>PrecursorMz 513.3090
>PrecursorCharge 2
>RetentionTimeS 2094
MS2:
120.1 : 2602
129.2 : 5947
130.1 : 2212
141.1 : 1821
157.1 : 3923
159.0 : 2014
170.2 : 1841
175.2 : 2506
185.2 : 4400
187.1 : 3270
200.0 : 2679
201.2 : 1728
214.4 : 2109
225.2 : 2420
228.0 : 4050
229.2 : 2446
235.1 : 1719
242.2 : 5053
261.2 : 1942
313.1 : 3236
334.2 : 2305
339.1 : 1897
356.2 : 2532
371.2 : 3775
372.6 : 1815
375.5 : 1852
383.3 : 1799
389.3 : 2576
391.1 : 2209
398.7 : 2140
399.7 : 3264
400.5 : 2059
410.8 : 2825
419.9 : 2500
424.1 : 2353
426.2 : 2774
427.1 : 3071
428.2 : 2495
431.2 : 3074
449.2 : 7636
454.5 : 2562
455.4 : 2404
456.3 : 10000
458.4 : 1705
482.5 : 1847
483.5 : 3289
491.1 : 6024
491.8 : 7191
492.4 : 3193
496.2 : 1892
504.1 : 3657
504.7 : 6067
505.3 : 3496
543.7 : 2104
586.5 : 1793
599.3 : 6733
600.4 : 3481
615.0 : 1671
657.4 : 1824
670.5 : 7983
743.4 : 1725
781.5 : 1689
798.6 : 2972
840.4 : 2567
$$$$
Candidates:
- [+43.0058]-ALQAPLKNK, probability 80%
Measured neutral mass: 1024.603 Da
Matched peaks:
  261.2 y_2
  389.3 y_3
  599.3 y_5
  670.5 y_6
  798.6 y_7
  399.7 y_7++
  456.3 y_8++
  228.0 b_2
  356.2 b_3
  427.1 b_4
  371.2 y_3-H2O
  339.1 b_3-NH3
  200.0 a_2
  504.1 prec-H2O++
  600.4 y_5 isotope

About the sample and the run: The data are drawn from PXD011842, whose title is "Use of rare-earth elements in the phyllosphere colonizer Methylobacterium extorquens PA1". Sample origin: Methylorubrum extorquens PA1. The study examines how rare-earth elements such as La3+ regulate methanol dehydrogenases and other proteins in the phyllosphere bacterium Methylobacterium extorquens PA1. Proteomes of bacteria recovered from Arabidopsis thaliana leaves (in planta) were compared with those of bacteria grown on plates, and La3+-regulated proteins were identified in defined media. Recorded for this sample: strain: PA1; material: bacterial cells; setting: in planta (Arabidopsis thaliana phyllosphere). Digestion was done with trypsin. Fragment spectra were generated by HCD and measured on Orbitrap Fusion. Fragments were measured at unit resolution, so match them within 0.5 m/z.